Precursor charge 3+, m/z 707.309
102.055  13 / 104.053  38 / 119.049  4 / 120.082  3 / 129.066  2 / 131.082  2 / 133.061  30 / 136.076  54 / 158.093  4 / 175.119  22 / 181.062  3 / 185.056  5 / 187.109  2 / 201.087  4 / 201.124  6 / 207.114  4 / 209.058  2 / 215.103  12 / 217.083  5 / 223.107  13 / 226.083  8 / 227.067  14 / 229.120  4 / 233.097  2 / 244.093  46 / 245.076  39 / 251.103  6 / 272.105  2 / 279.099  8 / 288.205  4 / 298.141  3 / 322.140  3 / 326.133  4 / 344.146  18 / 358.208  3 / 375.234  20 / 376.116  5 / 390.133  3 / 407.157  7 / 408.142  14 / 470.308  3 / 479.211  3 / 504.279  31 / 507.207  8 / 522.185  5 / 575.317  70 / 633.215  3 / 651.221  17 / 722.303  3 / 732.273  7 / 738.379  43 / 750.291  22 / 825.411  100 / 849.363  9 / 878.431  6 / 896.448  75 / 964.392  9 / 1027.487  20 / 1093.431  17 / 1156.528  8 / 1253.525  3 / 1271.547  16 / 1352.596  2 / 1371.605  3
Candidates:
#1 DQYDEVVDEMASYAESLR (0.99)
Chemical formula: C89H134N22O36S
Calculated monoisotopic mass: 2118.9052 Da
Intensity explained: 91%
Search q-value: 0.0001
Taxon: Bacillus subtilis
Measured neutral mass: 2118.905 Da
Peak assignments:
102.055  13 imm(E) / 104.053  38 imm(M) / 119.049  4 none / 120.082  3 none / 129.066  2 none / 131.082  2 none / 133.061  30 none / 136.076  54 imm(Y) / 158.093  4 y1-NH3 / 175.119  22 y1 / 181.062  3 none / 185.056  5 none / 187.109  2 int(VD-CO) / 201.087  4 int(AE) / 201.124  6 int(SL) / 207.114  4 none / 209.058  2 none / 215.103  12 int(VD) / 217.083  5 int(ES) / 223.107  13 int(SY-CO) / 226.083  8 b2-H2O / 227.067  14 b2-NH3 / 229.120  4 int(EV) / 233.097  2 none / 244.093  46 b2 / 245.076  39 int(DE) / 251.103  6 int(SY) / 272.105  2 none / 279.099  8 int(YD) / 288.205  4 y2 / 298.141  3 none / 322.140  3 int(ASY) / 326.133  4 int(DEV-H2O) / 344.146  18 int(DEV) / 358.208  3 y3-NH3 / 375.234  20 y3 / 376.116  5 int(DEM) / 390.133  3 b3-NH3 / 407.157  7 b3 / 408.142  14 int(YDE) / 470.308  3 none / 479.211  3 none / 504.279  31 y4 / 507.207  8 int(YDEV) / 522.185  5 b4 / 575.317  70 y5 / 633.215  3 b5-H2O / 651.221  17 b5 / 722.303  3 a6 / 732.273  7 none / 738.379  43 y6 / 750.291  22 b6 / 825.411  100 y7 / 849.363  9 b7 / 878.431  6 y8-H2O / 896.448  75 y8 / 964.392  9 b8 / 1027.487  20 y9 / 1093.431  17 b9 / 1156.528  8 y10 / 1253.525  3 none / 1271.547  16 y11 / 1352.596  2 none / 1371.605  3 none

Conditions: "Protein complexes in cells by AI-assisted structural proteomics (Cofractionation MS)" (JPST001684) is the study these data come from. The sample derives from Bacillus subtilis subsp. subtilis str. 168. The study maps protein–protein interactions in Bacillus subtilis by combining in-cell crosslinking MS, co-fractionation MS and AlphaFold-Multimer structure prediction. In this co-fractionation dataset, lysates of cells crosslinked in vivo with DSSO and of untreated cells (three replicates each) were separated by size exclusion chromatography and fractions analysed by label-free LC-MS/MS to compare co-elution profiles. Sample details: strain: 168. The proteins were cleaved with trypsin. Which instrument? Q Exactive.